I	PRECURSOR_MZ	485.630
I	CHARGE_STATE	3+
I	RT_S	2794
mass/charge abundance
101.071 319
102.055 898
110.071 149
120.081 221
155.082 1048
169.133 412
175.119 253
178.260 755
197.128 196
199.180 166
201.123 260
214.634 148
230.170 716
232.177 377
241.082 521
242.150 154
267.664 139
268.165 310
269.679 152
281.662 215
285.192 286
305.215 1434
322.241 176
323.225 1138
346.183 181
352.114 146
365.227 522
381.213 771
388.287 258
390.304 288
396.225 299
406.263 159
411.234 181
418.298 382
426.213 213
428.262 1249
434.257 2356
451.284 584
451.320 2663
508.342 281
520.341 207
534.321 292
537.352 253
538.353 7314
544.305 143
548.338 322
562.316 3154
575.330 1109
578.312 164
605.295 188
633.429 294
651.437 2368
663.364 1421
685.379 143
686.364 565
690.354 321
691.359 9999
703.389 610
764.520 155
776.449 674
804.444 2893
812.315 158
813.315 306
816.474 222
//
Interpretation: [TMTpro]-EQELLSK[TMTpro]
Est. probability: 0.99
Calculated monoisotopic mass: 1453.8637 Da
Matched intensity: 68%
Bonds covered: 6 of 6
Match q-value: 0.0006
Taxon: Mus musculus
Peaks accounted for: immonium Q 101.071, immonium E 102.055, int LS 201.123, y2++ 269.679, whole tag 305.215, a1 406.263, b1 434.257, y1 451.320, y2-H2O 520.341, a2 534.321, y2 538.353, b2-H2O 544.305, b2 562.316, y3-H2O 633.429, y3 651.437, a3 663.364, b3 691.359, y4 764.520, a4 776.449, b4 804.444

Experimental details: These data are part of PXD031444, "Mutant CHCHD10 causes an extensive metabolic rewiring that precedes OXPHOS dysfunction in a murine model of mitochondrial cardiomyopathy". In terms of species, the sample is from Mus musculus. Recorded for this sample: material: heart. Cleavage enzyme: trypsin. MS/MS on Orbitrap Fusion Lumos, fragmentation by HCD.